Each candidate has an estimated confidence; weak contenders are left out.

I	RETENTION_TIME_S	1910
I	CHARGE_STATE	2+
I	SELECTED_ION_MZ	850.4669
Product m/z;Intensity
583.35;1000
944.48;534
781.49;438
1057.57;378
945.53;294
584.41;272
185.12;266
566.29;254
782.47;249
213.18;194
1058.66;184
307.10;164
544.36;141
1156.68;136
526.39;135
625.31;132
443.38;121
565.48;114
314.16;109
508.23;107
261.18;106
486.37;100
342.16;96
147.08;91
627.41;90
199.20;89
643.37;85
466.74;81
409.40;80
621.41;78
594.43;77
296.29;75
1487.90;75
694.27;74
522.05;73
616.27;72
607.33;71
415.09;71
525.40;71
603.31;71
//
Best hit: VLETTVIYPTPPQNK
Probability: 0.99
Matched intensity: 80% | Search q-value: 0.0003 | From protein: RNA binding S1 domain protein (Ccel_0354, B8I5S2) | Organism: Ruminiclostridium cellulolyticum
Assignments:
147.08  y1
185.12  a2
213.18  b2
261.18  y2
314.16  a3
342.16  b3
443.38  b4
486.37  y4
526.39  b5-H2O
544.36  b5
565.48  y5-H2O
566.29  y5-NH3
583.35  y5
584.41  y5 13C
625.31  b6-H2O
643.37  b6
781.49  y7
782.47  y7 13C
944.48  y8
945.53  y8 13C
1057.57  y9
1058.66  y9 13C
1156.68  y10
1487.90  y13

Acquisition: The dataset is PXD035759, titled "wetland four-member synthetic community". Recorded for this sample: organism: Ruminiclostridium cellulolyticum + Desulfovibrio vulgaris + Methanospirillum hungatei + Methanosaeta concilii; strain: H10 + Hildenborough + JF-1 + GP6; material: cells (quad-culture cell pellet); medium: modified VM medium with 10 g/L cellulose. The digestion used trypsin. Instrument: LTQ Orbitrap Elite, HCD. Expect fragment mass errors of up to 0.5 m/z.